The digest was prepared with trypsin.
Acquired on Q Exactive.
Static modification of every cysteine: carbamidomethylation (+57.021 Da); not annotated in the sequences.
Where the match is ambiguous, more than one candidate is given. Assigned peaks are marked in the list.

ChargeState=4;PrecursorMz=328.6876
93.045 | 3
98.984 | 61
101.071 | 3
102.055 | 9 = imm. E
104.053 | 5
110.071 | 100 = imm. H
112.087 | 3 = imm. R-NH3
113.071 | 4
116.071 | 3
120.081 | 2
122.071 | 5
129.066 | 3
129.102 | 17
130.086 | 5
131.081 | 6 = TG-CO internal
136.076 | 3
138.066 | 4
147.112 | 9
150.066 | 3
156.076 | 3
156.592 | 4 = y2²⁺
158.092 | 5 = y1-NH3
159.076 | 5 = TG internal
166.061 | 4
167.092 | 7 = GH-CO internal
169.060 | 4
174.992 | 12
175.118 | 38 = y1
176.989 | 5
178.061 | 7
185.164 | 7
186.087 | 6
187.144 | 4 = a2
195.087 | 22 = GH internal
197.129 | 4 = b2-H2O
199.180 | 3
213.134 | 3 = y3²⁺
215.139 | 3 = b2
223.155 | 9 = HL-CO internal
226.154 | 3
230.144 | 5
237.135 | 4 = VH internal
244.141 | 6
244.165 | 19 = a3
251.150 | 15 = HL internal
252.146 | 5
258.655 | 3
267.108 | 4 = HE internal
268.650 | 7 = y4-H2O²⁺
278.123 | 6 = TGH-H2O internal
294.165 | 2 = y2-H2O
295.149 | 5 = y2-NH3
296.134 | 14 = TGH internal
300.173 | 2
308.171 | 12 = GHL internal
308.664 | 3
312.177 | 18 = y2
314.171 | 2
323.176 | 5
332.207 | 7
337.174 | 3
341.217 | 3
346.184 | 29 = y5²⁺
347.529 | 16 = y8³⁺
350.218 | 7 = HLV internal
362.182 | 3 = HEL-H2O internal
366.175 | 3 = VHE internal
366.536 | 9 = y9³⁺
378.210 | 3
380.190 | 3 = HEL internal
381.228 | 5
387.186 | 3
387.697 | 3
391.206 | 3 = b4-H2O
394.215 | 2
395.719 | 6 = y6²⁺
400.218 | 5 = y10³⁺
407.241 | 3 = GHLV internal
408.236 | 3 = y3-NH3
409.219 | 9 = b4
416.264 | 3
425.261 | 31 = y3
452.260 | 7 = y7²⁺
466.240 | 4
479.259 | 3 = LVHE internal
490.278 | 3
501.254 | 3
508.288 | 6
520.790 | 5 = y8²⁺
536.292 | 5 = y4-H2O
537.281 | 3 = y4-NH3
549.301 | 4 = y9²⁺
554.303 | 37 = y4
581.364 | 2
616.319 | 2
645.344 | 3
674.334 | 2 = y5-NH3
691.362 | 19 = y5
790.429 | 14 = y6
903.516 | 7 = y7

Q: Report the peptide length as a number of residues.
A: Peptide length = 11 residues.

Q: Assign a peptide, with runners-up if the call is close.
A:
1. ITGHLVHELHR, high, 99%

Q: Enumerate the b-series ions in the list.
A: b2 and b4.